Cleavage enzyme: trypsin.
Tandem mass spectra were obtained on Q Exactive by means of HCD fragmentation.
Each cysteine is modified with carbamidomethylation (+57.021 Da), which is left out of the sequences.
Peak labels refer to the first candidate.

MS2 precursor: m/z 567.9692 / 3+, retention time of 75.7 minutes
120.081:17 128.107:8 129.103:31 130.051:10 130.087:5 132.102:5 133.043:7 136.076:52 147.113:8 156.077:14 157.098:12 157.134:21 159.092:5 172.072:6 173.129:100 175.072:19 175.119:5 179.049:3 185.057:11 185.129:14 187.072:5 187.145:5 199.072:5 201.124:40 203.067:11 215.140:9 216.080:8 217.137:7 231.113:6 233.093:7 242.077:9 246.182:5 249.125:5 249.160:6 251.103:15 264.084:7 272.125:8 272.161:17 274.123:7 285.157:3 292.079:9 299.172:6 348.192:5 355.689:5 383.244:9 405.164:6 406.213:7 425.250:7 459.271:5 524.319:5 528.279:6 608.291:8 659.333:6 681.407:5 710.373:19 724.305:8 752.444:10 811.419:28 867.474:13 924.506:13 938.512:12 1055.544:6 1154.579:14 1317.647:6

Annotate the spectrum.
147.113 y1, 246.182 y2, 383.244 y3, 681.407 y6, 752.444 y7, 867.474 y8, 938.512 y9, 1154.579 y11, 1317.647 y12, 659.333 y12++, 201.124 b2, 272.161 b3, 129.103 y1-H2O, 130.087 y1-NH3, 173.129 a2, 157.134 int. AI-CO, 185.129 int. AI, 187.072 int. AD, 233.093 int. YS-H2O, 251.103 int. YS, 299.172 int. NAL, 348.192 int. AIY, 136.076 imm. Y

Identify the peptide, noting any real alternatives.
TVAIYSEADANALHVK (near certain, 99%)

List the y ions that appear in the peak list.
y1, y2, y3, y6, y7, y8, y9, y11 and y12.